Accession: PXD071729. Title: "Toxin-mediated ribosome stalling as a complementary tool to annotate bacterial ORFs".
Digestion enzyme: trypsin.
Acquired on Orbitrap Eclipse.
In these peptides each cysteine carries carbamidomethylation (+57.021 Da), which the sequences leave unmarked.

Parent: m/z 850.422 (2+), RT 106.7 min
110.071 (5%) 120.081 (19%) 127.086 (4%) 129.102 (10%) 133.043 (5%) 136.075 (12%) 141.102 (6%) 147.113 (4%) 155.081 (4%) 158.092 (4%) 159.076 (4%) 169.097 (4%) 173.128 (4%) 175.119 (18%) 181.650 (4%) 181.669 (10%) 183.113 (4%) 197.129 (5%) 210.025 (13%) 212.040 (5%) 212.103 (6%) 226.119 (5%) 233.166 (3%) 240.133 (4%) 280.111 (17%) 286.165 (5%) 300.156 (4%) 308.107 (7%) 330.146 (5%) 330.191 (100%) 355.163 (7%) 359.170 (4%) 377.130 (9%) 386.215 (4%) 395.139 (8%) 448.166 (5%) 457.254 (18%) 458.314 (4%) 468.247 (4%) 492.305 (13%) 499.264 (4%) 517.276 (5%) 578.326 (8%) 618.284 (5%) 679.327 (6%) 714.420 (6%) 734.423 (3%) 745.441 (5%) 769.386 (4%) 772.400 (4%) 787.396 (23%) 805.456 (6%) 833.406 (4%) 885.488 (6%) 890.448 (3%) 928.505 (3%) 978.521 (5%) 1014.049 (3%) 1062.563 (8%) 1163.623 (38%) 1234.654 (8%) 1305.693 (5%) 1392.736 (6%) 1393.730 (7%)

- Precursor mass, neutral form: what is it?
  By the relation M = (m/z − 1.00728) × 2, M is 1698.829 Da.

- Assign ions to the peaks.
  175.119 is y1 +R, 458.314 is y4 +LAV, 734.423 is y6 +FE, 805.456 is y7 +A, 1163.623 is y10 +PNF, 1234.654 is y11 +A, 1305.693 is y12 +A, 1392.736 is y13 +S, 308.107 is b2 +CF, 395.139 is b3 +S, 158.092 is y1-NH3, 468.247 is y8-NH3++, 377.130 is b3-H2O, 448.166 is b4-H2O, 133.043 is a1, 280.111 is a2, 240.133 is int. AAP, 359.170 is int. PNF, 120.081 is imm F, 1393.730 is y13 13C

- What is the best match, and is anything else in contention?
  CFSAAPNFAFELAVR [high, 90%]

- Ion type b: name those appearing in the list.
  b2 and b3.